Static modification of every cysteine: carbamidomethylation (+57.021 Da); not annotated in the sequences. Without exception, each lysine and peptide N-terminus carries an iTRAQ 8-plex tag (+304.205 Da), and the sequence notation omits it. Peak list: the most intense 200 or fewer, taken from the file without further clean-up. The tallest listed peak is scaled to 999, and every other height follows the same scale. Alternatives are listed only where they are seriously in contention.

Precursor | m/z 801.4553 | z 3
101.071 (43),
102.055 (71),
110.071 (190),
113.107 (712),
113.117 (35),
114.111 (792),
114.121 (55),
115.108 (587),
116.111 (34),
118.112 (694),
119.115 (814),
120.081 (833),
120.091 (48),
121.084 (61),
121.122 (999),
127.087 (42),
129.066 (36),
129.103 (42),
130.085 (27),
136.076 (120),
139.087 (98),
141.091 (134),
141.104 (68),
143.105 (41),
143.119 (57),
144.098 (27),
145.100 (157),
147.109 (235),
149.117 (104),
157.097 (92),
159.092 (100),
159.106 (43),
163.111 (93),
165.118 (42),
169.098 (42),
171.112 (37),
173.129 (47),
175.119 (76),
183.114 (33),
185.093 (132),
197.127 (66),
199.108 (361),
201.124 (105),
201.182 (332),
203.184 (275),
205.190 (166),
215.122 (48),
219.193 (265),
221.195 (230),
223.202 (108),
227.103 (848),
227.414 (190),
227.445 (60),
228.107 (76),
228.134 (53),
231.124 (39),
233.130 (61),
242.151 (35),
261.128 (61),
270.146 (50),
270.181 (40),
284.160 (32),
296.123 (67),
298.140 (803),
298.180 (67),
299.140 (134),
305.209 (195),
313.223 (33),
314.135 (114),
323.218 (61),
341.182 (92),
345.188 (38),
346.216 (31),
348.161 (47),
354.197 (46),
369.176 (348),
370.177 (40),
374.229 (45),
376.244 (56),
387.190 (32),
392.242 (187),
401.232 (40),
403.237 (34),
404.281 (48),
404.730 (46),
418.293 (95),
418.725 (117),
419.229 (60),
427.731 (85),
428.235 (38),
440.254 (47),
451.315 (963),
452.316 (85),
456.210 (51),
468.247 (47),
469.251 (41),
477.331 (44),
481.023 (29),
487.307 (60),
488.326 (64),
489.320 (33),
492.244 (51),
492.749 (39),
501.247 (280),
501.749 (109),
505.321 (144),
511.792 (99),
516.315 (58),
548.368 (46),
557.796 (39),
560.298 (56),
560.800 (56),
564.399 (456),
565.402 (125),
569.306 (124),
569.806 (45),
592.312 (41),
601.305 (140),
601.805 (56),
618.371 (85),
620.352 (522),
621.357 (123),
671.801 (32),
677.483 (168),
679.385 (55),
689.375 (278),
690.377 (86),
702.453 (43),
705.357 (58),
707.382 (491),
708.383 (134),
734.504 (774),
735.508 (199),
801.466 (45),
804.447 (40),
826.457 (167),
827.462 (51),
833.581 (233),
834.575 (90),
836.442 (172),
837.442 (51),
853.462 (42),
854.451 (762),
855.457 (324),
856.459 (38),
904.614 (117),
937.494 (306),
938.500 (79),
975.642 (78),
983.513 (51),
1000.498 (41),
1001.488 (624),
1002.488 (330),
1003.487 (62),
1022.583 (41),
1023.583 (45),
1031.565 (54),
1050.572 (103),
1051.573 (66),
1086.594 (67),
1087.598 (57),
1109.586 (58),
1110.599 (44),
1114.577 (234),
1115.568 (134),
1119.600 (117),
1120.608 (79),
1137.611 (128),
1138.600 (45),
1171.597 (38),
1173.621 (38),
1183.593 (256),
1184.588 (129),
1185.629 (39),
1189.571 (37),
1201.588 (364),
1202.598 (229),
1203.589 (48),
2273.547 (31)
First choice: SLDSFM[Oxidation]LSPEAAVGLLK
Certainty: 99%
Next best: none
Modified residues: oxidation on M6; Chemical formula: C94[13C]14H180N24[15N]2O32S; Theoretical neutral mass: 2401.3388 Da; Error: +2.2 ppm; Intensity explained: 66%; Backbone bonds with an ion: 15 of 16; Measured neutral mass: 2401.344 Da; Order taken from the database: P9-E10
Labelled peaks: 102.055: immonium E, 113.107: tag reporter, 113.117: tag reporter, 114.111: tag reporter, 114.121: tag reporter, 115.108: tag reporter, 116.111: tag reporter, 118.112: tag reporter, 119.115: tag reporter, 121.122: tag reporter, 129.103: int(VG-CO), 157.097: int(VG), 171.112: int(AV), 173.129: int(LS-CO), 185.093: int(SP), 199.108: int(PE-CO), 201.124: int(LS), 227.103: int(PE), 228.107: int(PE) M+1, 228.134: int(AVG), 270.181: int(VGL), 296.123: int(SPE-H2O), 298.140: int(PEA), 305.209: whole tag, 314.135: int(SPE), 369.176: int(PEAA), 370.177: int(PEAA) M+1, 392.242: b1+, 451.315: y1+, 452.316: y1+ M+1, 477.331: a2+, 488.326: y7++, 505.321: b2+, 564.399: y2+, 565.402: y2+ M+1, 620.352: b3+, 621.357: b3+ M+1, 677.483: y3+, 679.385: a4+, 689.375: b4-H2O+, 690.377: b4-H2O+ M+1, 707.382: b4+, 708.383: b4+ M+1, 734.504: y4+, 735.508: y4+ M+1, 826.457: a5+, 827.462: a5+ M+1, 833.581: y5+, 836.442: b5-H2O+, 837.442: b5-H2O+ M+1, 854.451: b5+, 855.457: b5+ M+1, 856.459: b5+ M+2, 904.614: y6+, 937.494: b6-CH4SO+, 938.500: b6-CH4SO+ M+1, 975.642: y7+, 1001.488: b6+, 1002.488: b6+ M+1, 1003.487: b6+ M+2, 1050.572: b7-CH4SO+, 1051.573: b7-CH4SO+ M+1, 1114.577: b7+, 1183.593: b8-H2O+, 1184.588: b8-H2O+ M+1, 1201.588: b8+, 1202.598: b8+ M+1

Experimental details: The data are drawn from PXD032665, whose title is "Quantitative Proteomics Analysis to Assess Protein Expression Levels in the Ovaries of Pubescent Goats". The specimen is from Capra hircus. Sample conditions: strain: Anhui white goat; material: ovary; itraq mix: prepubertal and pubertal ovaries. The digesting enzyme was trypsin. MS used: Q Exactive HF.